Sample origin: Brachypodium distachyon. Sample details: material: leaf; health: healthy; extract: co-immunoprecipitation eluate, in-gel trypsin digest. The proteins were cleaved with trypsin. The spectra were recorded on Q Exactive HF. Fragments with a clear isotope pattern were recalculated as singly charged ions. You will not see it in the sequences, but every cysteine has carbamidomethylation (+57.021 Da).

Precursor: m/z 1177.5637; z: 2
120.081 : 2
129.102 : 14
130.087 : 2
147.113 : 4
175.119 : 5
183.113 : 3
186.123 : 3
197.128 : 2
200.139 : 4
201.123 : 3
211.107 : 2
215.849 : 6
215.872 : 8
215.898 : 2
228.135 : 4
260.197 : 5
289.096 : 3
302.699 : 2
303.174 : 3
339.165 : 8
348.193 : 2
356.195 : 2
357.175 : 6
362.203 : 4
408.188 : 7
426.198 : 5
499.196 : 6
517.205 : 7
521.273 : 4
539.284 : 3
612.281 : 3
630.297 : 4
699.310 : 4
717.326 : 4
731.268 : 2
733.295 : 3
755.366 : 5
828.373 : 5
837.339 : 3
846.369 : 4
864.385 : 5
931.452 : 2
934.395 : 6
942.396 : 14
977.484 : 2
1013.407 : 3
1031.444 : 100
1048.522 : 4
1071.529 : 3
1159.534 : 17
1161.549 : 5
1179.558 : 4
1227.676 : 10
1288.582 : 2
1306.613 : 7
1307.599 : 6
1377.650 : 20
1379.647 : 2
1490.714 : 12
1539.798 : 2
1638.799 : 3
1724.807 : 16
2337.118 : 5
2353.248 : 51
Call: Q[Deamidated]VQCISFIAFKPPGCEESGKA (prob. 0.90); alternatively QVQ[Deamidated]CISFIAFKPPGCEESGKA (prob. 0.05)
Too few site-determining ions to place the modification firmly.
Formula: C103H160N26O33S2 | Monoisotopic mass: 2353.1083 Da | Matched intensity: 57% | Cleavages seen: 12 of 20 | Residues the ladder does not order: Q1-Q3, G14-E17, S18-A21
Labelled peaks under the best match:
| m/z | ion |
|---|---|
| 120.081 | imm F |
| 186.123 | internal-GK |
| 200.139 | y(2)-H2O |
| 201.123 | a(2) |
| 211.107 | b(2)-H2O |
| 228.135 | internal-VQ |
| 289.096 | internal-QC |
| 339.165 | b(3)-H2O |
| 348.193 | internal-ISF |
| 357.175 | b(3) |
| 362.203 | y(4) |
| 499.196 | b(4)-H2O |
| 517.205 | b(4) |
| 612.281 | b(5)-H2O |
| 630.297 | b(5) |
| 699.310 | b(6)-H2O |
| 717.326 | b(6) |
| 837.339 | y(8) |
| 846.369 | b(7)-H2O |
| 864.385 | b(7) |
| 934.395 | y(9) |
| 977.484 | b(8) |
| 1031.444 | y(10) |
| 1048.522 | b(9) |
| 1159.534 | y(11) |
| 1288.582 | y(12)-H2O |
| 1306.613 | y(12) |
| 1377.650 | y(13) |
| 1490.714 | y(14) |
| 1724.807 | y(16) |